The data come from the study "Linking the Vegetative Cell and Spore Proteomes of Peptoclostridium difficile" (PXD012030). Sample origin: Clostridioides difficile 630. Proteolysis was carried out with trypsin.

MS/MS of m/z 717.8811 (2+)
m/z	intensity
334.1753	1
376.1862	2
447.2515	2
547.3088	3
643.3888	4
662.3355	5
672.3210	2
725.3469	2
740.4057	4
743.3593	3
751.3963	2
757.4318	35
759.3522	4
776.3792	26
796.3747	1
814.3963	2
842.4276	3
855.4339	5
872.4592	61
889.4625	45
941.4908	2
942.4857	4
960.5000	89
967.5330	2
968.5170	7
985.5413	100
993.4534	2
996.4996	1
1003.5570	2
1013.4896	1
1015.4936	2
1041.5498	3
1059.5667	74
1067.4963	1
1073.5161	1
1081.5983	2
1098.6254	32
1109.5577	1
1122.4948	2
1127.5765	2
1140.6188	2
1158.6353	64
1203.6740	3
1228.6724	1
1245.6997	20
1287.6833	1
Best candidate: FEVVAINDLTDAK
ID confidence: 99%
Monoisotopic mass: 1433.7402 Da | Error: +5.2 ppm | Matched intensity: 51% | Bond coverage: 8 of 12 | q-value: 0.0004 | Protein's organism: Clostridioides difficile | Measured neutral mass: 1433.748 Da
Peak annotations:
334.1753	1	?
376.1862	2	b3
447.2515	2	?
547.3088	3	y5
643.3888	4	?
662.3355	5	y6
672.3210	2	?
725.3469	2	?
740.4057	4	?
743.3593	3	?
751.3963	2	?
757.4318	35	?
759.3522	4	y7-NH3
776.3792	26	y7
796.3747	1	?
814.3963	2	?
842.4276	3	?
855.4339	5	?
872.4592	61	?
889.4625	45	y8
941.4908	2	?
942.4857	4	y9-H2O
960.5000	89	y9
967.5330	2	?
968.5170	7	?
985.5413	100	?
993.4534	2	?
996.4996	1	?
1003.5570	2	?
1013.4896	1	?
1015.4936	2	?
1041.5498	3	y10-H2O
1059.5667	74	y10
1067.4963	1	?
1073.5161	1	?
1081.5983	2	?
1098.6254	32	?
1109.5577	1	?
1122.4948	2	?
1127.5765	2	?
1140.6188	2	y11-H2O
1158.6353	64	y11
1203.6740	3	?
1228.6724	1	?
1245.6997	20	?
1287.6833	1	y12